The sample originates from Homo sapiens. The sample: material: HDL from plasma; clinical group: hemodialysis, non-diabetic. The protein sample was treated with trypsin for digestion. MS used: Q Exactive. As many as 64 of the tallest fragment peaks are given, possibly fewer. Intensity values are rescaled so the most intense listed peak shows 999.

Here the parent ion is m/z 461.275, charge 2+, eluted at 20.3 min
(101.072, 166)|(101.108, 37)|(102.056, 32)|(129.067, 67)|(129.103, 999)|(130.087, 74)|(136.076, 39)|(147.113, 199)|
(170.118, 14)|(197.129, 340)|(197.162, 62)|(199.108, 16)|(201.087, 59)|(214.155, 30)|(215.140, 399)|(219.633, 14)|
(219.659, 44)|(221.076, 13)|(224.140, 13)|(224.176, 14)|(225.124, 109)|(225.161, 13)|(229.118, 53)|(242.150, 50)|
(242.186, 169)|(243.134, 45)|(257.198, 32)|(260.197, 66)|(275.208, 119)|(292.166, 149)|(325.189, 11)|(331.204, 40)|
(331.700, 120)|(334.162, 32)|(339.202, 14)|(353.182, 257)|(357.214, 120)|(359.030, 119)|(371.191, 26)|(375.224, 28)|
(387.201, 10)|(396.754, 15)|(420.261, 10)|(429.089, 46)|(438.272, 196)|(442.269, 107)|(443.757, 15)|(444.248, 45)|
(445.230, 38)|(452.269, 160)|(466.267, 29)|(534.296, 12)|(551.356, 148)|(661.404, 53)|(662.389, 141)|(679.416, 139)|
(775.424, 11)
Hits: {"EIQIYKK": "90%"}
Theoretical neutral mass: 920.5331 Da
Share of listed intensity explained: 69%
Backbone bonds with an ion: 6 of 6
Precursor neutral mass: 920.535 Da
Stretches of unproven order: none
Identified fragments:
(101.072, 166) [imm. Q]|(101.108, 37) [imm. K]|(102.056, 32) [a1]|(129.067, 67) [none]|(129.103, 999) [y1-H2O]|(130.087, 74) [y1-NH3]|(136.076, 39) [imm. Y]|(147.113, 199) [y1]|
(170.118, 14) [none]|(197.129, 340) [none]|(197.162, 62) [none]|(199.108, 16) [none]|(201.087, 59) [none]|(214.155, 30) [IQ-CO internal]|(215.140, 399) [a2]|(219.633, 14) [none]|
(219.659, 44) [none]|(221.076, 13) [none]|(224.140, 13) [none]|(224.176, 14) [none]|(225.124, 109) [b2-H2O]|(225.161, 13) [none]|(229.118, 53) [none]|(242.150, 50) [IQ internal]|
(242.186, 169) [none]|(243.134, 45) [b2]|(257.198, 32) [y2-H2O]|(260.197, 66) [none]|(275.208, 119) [y2]|(292.166, 149) [YK internal]|(325.189, 11) [none]|(331.204, 40) [none]|
(331.700, 120) [y5-NH3++]|(334.162, 32) [none]|(339.202, 14) [none]|(353.182, 257) [b3-H2O]|(357.214, 120) [none]|(359.030, 119) [none]|(371.191, 26) [b3]|(375.224, 28) [none]|
(387.201, 10) [none]|(396.754, 15) [y6++]|(420.261, 10) [y3-H2O]|(429.089, 46) [none]|(438.272, 196) [y3]|(442.269, 107) [none]|(443.757, 15) [none]|(444.248, 45) [none]|
(445.230, 38) [none]|(452.269, 160) [parent-H2O++]|(466.267, 29) [b4-H2O]|(534.296, 12) [none]|(551.356, 148) [y4]|(661.404, 53) [none]|(662.389, 141) [y5-NH3]|(679.416, 139) [y5]|
(775.424, 11) [none]